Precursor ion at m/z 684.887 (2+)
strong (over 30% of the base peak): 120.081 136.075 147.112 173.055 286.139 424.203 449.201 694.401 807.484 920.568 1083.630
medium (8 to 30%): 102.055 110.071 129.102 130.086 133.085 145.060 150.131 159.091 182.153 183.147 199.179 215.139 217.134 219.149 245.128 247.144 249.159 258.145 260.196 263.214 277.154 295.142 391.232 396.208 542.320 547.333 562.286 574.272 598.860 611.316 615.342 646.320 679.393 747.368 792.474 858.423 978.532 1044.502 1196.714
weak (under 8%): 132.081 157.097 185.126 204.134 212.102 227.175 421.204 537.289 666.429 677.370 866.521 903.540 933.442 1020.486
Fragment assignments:
147.112: y1 +K
391.232: y3 +PF
547.333: y4 +R
694.401: y5 +F
807.484: y6 +L
920.568: y7 +L
1083.630: y8 +Y
542.320: y8²⁺
1196.714: y9 +L
598.860: y9²⁺
173.055: b1 +[Carbamyl]-E
286.139: b2 +L
449.201: b3 +Y
562.286: b4 +L
978.532: b7 +LFR
129.102: y1-H2O
130.086: y1-NH3
277.154: y2-NH3
677.370: y5-NH3
903.540: y7-NH3
145.060: a1
258.145: a2
421.204: a3
199.179: LL-CO internal
217.134: PF-CO internal
227.175: LL internal
245.128: PF internal
102.055: Imm-E
120.081: Imm-F
136.075: Imm-Y
Sequences that fit: {"[Carbamyl]-ELYLLFRPFK": "very strong, 99%"}
PTMs: carbamylation on the N-terminus | Chemical formula: C68H101N15O15 | Monoisotopic mass: 1367.7602 Da | Explained intensity: 66% | Neutral mass: 1367.759 Da

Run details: Source species: Homo sapiens. Conditions of this sample: material: cultured cells; method: SILAC triplex (light, medium, heavy), Q Exactive HCD DDA; mixed cell types: embryonic stem cells, embryonic stem cell-derived MSC, bone marrow-derived MSC; extract: chromatin-bound protein fraction; fraction: 12. Proteins were proteolysed with trypsin. Note that fragmentation was by HCD.